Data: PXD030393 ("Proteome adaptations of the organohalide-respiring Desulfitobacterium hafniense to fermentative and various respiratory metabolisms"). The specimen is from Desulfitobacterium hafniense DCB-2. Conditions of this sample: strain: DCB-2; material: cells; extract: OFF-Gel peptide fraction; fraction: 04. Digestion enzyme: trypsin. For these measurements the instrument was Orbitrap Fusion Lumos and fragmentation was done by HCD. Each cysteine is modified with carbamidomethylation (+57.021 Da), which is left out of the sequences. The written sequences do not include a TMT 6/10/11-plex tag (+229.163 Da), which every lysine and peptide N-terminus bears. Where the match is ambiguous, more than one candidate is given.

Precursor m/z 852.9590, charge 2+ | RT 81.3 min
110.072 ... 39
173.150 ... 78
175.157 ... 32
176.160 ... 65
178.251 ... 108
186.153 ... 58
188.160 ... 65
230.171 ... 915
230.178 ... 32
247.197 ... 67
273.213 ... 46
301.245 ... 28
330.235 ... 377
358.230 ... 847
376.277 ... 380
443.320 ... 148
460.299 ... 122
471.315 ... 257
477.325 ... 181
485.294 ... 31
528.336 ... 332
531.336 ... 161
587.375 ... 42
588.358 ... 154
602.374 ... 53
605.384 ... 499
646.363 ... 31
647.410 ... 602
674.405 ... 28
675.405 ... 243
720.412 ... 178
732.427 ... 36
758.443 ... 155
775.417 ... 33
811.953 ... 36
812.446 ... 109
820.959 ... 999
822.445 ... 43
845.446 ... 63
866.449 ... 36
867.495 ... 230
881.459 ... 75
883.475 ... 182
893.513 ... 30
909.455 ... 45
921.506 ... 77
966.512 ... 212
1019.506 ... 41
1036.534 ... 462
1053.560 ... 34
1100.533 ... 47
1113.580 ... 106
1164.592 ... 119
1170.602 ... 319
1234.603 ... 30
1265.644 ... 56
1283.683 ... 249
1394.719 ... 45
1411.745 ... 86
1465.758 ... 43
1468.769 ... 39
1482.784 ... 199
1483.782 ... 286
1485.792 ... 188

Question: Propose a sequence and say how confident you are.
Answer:
1. QLGFM(ox)YDQTK 0.99

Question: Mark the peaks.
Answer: y1 (376.277); y2 (477.325); y3 (605.384); y4 (720.412); y5 (883.475); y8 (1234.603); b1 (358.230); b2 (471.315); b3 (528.336); b4 (675.405); b5 (822.445); b7 (1100.533); y2-NH3 (460.299); y3-H2O (587.375); y3-NH3 (588.358); y5-NH3 (866.449); y6-CH4SO (966.512); y7-CH4SO (1113.580); y8-CH4SO (1170.602); y9-CH4SO (1283.683); b5-CH4SO (758.443); b6-CH4SO (921.506); b7-CH4SO (1036.534); b8-CH4SO (1164.592); b9-CH4SO (1265.644); a1 (330.235); a2 (443.320); a4 (647.410); prec-CH4SO^2 (820.959); tag ion (230.171)

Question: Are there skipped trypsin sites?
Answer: Zero.

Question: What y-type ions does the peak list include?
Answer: y1, y2, y3, y4, y5 and y8.

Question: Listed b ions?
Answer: b1, b2, b3, b4, b5 and b7.